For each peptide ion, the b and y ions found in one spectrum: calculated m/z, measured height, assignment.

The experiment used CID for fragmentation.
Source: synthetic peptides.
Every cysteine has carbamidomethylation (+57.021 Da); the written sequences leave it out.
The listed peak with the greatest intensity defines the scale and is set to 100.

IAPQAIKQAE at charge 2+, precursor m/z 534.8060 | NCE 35
410.240 1 b4
425.761 2 b8²⁺
442.745 100 y8²⁺
461.279 6 b9²⁺
475.251 4 y4
478.264 2 y9²⁺
481.277 3 b5
588.335 2 y5
594.361 5 b6
659.372 3 y6
850.515 2 b8
884.484 3 y8
921.552 3 b9

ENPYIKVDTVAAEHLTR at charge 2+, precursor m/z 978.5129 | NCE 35
341.146 1 b3
389.251 3 y3
504.209 9 b4
526.310 21 y4
606.323 1 y11²⁺
615.822 1 b11²⁺
617.293 12 b5
655.352 11 y5
670.370 9 y12²⁺
726.389 27 y6
726.912 15 y13²⁺
745.388 2 b6
797.426 41 y7
808.444 6 y14²⁺
844.456 19 b7
856.970 100 y15²⁺
891.457 2 b16²⁺
896.495 17 y8
913.992 28 y16²⁺
959.483 11 b8
997.543 43 y9
1060.531 2 b9
1112.569 69 y10
1159.599 5 b10
1211.638 73 y11
1230.636 3 b11
1301.674 2 b12
1339.733 77 y12
1430.716 6 b13
1452.817 14 y13
1615.880 3 y14
1680.859 2 b15
1781.907 2 b16

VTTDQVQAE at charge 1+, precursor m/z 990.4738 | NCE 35
347.156 1 y3
417.198 2 b4
446.225 3 y4
545.257 13 b5
574.283 5 y5
644.325 48 b6
689.310 4 y6
772.384 53 b7
790.358 13 y7
843.421 100 b8
891.405 2 y8